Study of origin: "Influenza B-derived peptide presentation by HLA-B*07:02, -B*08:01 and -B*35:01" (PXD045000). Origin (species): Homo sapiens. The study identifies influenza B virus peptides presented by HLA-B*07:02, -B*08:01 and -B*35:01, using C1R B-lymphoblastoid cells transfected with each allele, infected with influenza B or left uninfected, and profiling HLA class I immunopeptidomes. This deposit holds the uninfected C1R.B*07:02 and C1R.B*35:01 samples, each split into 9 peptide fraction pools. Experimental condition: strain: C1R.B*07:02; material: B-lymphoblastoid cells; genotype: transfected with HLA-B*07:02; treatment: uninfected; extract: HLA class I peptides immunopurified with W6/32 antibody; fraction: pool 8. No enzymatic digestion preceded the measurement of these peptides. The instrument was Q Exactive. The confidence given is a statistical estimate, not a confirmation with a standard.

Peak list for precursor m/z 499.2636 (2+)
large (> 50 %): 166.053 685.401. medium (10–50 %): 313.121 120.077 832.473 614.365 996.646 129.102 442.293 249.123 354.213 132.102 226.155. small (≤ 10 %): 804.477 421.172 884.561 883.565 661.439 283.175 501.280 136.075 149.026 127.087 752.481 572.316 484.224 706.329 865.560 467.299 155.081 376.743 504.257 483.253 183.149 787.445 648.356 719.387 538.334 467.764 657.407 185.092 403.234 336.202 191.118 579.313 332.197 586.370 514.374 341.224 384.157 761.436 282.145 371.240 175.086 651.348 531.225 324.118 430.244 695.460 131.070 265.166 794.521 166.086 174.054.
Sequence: GPKALFAFM(ox), probability 99%
Mods: oxidation on M9
Mass error: +2.4 ppm
Measured neutral mass: 996.513 Da
Annotation: y1 = 166.053; y2 = 313.121; y3 = 384.157; y4 = 531.225; b2 = 155.081; b3 = 283.175; b4 = 354.213; b5 = 467.299; b6 = 614.365; b7 = 685.401; b8 = 832.473; y2-64 = 249.123; y6-64 = 651.348; b3-18 = 265.166; b4-18 = 336.202; a2 = 127.087; a6 = 586.370; a7 = 657.407; a8 = 804.477; int PK = 226.155; int ALF = 332.197; int ALFA = 403.234